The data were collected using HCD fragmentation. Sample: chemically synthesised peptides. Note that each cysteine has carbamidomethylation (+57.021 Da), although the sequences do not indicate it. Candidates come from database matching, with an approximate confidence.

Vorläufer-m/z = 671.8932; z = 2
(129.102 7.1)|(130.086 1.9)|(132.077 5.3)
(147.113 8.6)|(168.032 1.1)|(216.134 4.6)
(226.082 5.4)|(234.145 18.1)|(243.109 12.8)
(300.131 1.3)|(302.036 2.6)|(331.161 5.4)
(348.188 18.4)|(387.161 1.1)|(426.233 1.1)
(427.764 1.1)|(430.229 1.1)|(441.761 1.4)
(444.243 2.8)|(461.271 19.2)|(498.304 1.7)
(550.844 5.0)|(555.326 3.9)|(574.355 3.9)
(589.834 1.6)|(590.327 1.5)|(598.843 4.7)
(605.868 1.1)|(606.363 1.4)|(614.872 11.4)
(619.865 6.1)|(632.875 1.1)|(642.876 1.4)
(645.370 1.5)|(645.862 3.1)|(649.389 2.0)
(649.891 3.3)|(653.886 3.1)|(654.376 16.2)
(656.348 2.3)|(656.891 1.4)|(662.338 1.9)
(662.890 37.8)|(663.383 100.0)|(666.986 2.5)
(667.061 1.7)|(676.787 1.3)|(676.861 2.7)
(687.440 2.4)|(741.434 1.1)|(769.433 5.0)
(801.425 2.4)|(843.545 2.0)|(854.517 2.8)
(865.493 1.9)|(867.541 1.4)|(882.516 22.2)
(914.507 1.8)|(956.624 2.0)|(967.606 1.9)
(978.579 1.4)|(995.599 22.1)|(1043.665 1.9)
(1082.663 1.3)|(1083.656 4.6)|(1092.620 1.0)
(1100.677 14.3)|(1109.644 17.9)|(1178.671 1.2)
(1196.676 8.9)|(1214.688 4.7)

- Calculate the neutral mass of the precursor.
  Neutral mass: 1341.772 Da; formula: (m/z − 1.00728) × 2.

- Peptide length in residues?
  Residues: 12.

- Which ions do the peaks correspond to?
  {"129.102": "y1-H2O+", "130.086": "y1-NH3+", "147.113": "y1+", "216.134": "y2-H2O+", "226.082": "b2-NH3+", "234.145": "y2+", "243.109": "b2+", "300.131": "b3+", "331.161": "y3-NH3+", "348.188": "y3+", "387.161": "b4+", "441.761": "b8++", "444.243": "y4-NH3+", "461.271": "y4+", "498.304": "b9++", "550.844": "y10++", "555.326": "b10++", "574.355": "y5+", "589.834": "b11-H2O++", "590.327": "b11-NH3++", "598.843": "b11++", "605.868": "y11-H2O++", "606.363": "y11-NH3++", "614.872": "y11++", "656.348": "b6+", "662.890": "parent-H2O++", "663.383": "parent-NH3++", "687.440": "y6+", "741.434": "a7+", "769.433": "b7+", "843.545": "y7+", "854.517": "a8+", "865.493": "b8-NH3+", "882.516": "b8+", "956.624": "y8+", "967.606": "a9+", "978.579": "b9-NH3+", "995.599": "b9+", "1043.665": "y9+", "1082.663": "y10-H2O+", "1083.656": "y10-NH3+", "1092.620": "b10-NH3+", "1100.677": "y10+", "1109.644": "b10+", "1178.671": "b11-H2O+", "1196.676": "b11+"}

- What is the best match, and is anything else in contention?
  NQGSLRLILNSK (almost certain)

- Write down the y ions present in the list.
  y1, y2, y3, y4, y5, y6, y7, y8, y9, y10 and y11.